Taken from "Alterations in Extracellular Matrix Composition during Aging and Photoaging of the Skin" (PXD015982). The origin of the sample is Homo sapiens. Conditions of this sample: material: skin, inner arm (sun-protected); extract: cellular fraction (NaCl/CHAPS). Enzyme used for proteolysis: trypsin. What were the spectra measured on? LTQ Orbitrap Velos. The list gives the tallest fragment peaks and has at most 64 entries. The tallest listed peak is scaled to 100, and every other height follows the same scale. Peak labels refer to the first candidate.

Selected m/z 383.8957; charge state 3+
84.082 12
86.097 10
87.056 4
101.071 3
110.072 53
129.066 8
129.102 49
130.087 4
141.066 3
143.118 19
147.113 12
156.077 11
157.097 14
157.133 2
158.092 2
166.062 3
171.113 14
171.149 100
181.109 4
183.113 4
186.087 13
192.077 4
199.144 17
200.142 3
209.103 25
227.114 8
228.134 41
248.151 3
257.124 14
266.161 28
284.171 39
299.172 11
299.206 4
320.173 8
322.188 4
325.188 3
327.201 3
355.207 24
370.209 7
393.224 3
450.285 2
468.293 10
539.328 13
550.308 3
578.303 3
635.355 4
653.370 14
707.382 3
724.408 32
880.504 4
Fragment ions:
m/z 147.113: y1 +K
m/z 284.171: y2 +H
m/z 355.207: y3 +A
m/z 468.293: y4 +L
m/z 539.328: y5 +A
m/z 653.370: y6 +N
m/z 724.408: y7 +A
m/z 880.504: y9 +GV
m/z 199.144: b2 +VV
m/z 327.201: b4 +AG
m/z 129.102: y1-H2O
m/z 130.087: y1-NH3
m/z 266.161: y2-H2O
m/z 707.382: y7-NH3
m/z 171.149: a2
m/z 299.206: a4
m/z 101.071: int(AG-CO)
m/z 129.066: int(AG)
m/z 143.118: int(VA-CO)
m/z 157.097: int(GV)
m/z 158.092: int(AN-CO)
m/z 171.113: int(VA)
m/z 181.109: int(AH-CO)
m/z 186.087: int(AN)
m/z 209.103: int(AH)
m/z 228.134: int(VAG)
m/z 257.124: int(ANA)
m/z 299.172: int(NAL)
m/z 322.188: int(LAH)
m/z 370.209: int(ANAL)
m/z 393.224: int(ALAH)
m/z 84.082: immonium K-NH3
m/z 86.097: immonium L/I
m/z 87.056: immonium N
m/z 110.072: immonium H
Best match: VVAGVANALAHK
Estimated confidence: almost certain, 99%
Close rivals: -
Mods: none
Formula: C51H88N16O14
Mass error: -1.1 ppm
Matched intensity: 90%
Backbone bonds with an ion: 10 of 11
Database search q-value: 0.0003
Neutral mass: 1148.665 Da
Residues the ladder does not order: none